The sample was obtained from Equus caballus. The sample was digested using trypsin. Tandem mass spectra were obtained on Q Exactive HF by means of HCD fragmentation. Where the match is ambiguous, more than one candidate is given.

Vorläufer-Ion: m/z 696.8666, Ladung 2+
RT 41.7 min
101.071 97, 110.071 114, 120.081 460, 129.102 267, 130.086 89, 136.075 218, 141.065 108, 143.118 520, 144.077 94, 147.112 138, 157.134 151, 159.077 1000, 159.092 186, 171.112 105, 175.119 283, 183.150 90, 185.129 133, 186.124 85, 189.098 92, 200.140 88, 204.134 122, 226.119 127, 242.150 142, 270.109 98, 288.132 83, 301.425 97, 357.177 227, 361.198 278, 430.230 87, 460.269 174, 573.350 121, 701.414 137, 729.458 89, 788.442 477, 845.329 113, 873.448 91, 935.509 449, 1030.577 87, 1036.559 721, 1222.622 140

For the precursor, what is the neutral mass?
A neutral mass of 1391.719 Da follows from (m/z − 1.00728) × 2.

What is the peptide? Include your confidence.
GLE(+57.02)TFSQLVWR
P(correct): 90%
Competing matches: nothing close

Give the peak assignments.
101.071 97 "Imm-Q", 110.071 114 "unassigned", 120.081 460 "Imm-F", 129.102 267 "unassigned", 130.086 89 "unassigned", 136.075 218 "unassigned", 141.065 108 "unassigned", 143.118 520 "a2", 144.077 94 "unassigned", 147.112 138 "unassigned", 157.134 151 "unassigned", 159.077 1000 "unassigned", 159.092 186 "Imm-W", 171.112 105 "b2", 175.119 283 "y1", 183.150 90 "unassigned", 185.129 133 "unassigned", 186.124 85 "unassigned", 189.098 92 "unassigned", 200.140 88 "unassigned", 204.134 122 "unassigned", 226.119 127 "unassigned", 242.150 142 "int QL", 270.109 98 "unassigned", 288.132 83 "unassigned", 301.425 97 "unassigned", 357.177 227 "b3", 361.198 278 "y2", 430.230 87 "unassigned", 460.269 174 "y3", 573.350 121 "y4", 701.414 137 "y5", 729.458 89 "unassigned", 788.442 477 "y6", 845.329 113 "unassigned", 873.448 91 "unassigned", 935.509 449 "y7", 1030.577 87 "unassigned", 1036.559 721 "y8", 1222.622 140 "y9"

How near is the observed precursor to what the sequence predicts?
The calculated value is m/z 696.8672, and the resulting error is -0.8 ppm.

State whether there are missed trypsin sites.
No missed cleavages.

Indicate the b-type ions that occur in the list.
b2 and b3.